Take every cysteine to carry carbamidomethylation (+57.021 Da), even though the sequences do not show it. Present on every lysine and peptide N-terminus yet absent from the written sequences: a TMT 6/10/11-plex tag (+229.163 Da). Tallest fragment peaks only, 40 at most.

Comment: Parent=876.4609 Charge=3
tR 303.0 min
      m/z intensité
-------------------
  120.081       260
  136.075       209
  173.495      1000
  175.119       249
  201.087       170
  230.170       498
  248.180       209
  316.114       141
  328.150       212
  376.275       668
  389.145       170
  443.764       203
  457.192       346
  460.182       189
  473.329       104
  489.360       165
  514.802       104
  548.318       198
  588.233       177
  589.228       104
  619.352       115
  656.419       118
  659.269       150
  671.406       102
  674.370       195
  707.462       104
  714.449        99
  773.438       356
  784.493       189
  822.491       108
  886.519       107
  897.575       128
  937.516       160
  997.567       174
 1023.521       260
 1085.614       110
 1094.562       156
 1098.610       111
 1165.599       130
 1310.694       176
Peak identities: y1 +K 376.275, b4 671.406, b5 +L 784.493, b6 +I 897.575, imm. Y 136.075, intact tag 230.170
Ranked matches:
  LAWALIEDNCEALSYTATK | low
Measured neutral mass: 2626.361 Da

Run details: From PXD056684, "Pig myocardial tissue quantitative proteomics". Sample: Sus scrofa domesticus. The sample: strain: Large White; material: myocardial tissue. The peptides result from digestion with trypsin. Fragmentation by HCD; spectra measured on Orbitrap Fusion.